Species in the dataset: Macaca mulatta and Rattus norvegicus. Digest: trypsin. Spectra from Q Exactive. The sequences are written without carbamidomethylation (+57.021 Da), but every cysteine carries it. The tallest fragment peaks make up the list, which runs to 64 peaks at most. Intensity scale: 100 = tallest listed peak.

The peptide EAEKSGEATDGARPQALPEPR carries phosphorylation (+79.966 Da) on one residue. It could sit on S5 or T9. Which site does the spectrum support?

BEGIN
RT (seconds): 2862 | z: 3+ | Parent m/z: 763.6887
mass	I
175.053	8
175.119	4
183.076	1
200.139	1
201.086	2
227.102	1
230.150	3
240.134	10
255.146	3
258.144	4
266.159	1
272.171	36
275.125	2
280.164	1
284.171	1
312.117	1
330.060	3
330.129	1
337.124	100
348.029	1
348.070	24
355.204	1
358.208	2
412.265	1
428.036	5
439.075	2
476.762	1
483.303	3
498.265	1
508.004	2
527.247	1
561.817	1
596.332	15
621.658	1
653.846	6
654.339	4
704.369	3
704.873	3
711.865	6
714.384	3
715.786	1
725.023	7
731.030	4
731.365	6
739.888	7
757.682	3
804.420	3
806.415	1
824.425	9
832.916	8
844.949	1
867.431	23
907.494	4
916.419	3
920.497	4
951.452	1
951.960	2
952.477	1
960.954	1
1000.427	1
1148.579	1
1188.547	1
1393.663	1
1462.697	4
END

A modification at S5 accounts for y13^2+ at 704.369, y14^2+ at 739.888 and y16^2+ at 832.916, whereas one at T9 does not. The modification lies on S5, hence EAEKS[Phospho]GEATDGARPQALPEPR.

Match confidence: 0.99
Ions assigned: 175.119 [y1] | 272.171 [y2] | 498.265 [y4] | 907.494 [y8] | 596.332 [y11^2+] | 653.846 [y12^2+] | 704.369 [y13^2+] | 739.888 [y14^2+] | 832.916 [y16^2+] | 916.419 [y17^2+] | 201.086 [b2] | 330.129 [b3] | 255.146 [y2-NH3] | 867.431 [y17-H3PO4^2+] | 183.076 [b2-H2O] | 312.117 [b3-H2O] | 527.247 [b5-H3PO4] | 1000.427 [b10-H3PO4] | 731.030 [precursor-H3PO4^3+] | 757.682 [precursor-H2O^3+] | 704.873 [y13^2+ M+1] | 731.365 [precursor-H3PO4^3+ M+1]